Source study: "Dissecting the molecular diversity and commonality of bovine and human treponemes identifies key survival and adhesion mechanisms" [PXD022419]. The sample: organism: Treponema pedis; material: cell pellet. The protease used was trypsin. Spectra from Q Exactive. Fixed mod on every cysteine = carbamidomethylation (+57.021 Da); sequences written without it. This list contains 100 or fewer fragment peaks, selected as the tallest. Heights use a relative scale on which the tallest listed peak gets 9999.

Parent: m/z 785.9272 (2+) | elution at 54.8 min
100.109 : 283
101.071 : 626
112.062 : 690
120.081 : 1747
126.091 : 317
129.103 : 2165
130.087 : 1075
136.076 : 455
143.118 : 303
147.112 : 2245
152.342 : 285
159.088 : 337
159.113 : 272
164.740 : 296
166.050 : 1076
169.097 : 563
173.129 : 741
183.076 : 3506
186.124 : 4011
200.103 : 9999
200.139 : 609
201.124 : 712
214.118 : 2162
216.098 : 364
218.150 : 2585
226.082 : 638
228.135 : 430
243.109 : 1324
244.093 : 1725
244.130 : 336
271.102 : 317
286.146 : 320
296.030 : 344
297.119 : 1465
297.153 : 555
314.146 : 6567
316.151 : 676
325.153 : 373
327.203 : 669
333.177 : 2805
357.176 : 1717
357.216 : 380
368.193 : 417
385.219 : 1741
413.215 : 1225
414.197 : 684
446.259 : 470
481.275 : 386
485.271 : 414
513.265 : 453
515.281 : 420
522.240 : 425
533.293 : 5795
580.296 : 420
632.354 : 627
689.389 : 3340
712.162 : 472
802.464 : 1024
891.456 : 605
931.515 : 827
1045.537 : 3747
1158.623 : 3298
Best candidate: AQNVLNELGVSIDAK
Confidence: very high, 99%
Alternative assignments: none
Precursor mass error: +2.3 ppm
Source protein: Monosaccharide-transporting ATPase (TPE_2480, S5ZQL0)
Location: 151-165
Stretches of unproven order: A1-Q2
Labelled peaks: b2 = 200.103 | b3 = 314.146 | y5 = 533.293 | internal-NV-CO = 186.124 | y10 = 1045.537 | b2-NH3 = 183.076 | y7 = 689.389 | y11 = 1158.623 | y3 = 333.177 | y2 = 218.150 | y1 = 147.112 | y1-H2O = 129.103 | internal-NV = 214.118 | a4 = 385.219 | internal-NE = 244.093 | internal-LNE = 357.176 | b3-NH3 = 297.119 | internal-QN = 243.109 | b4 = 413.215 | y1-NH3 = 130.087 | y8 = 802.464 | y9 = 931.515 | y2-NH3 = 201.124 | internal-NELG = 414.197 | y3-NH3 = 316.151 | internal-NVL = 327.203 | internal-NE-H2O = 226.082 | y6 = 632.354 | Q immonium = 101.071 | y2-H2O = 200.139 | y4 = 446.259 | internal-LN = 228.135 | y5-H2O = 515.281 | internal-LGVS = 357.216 | internal-NE-CO = 216.098 | internal-GVS = 244.130 | a3 = 286.146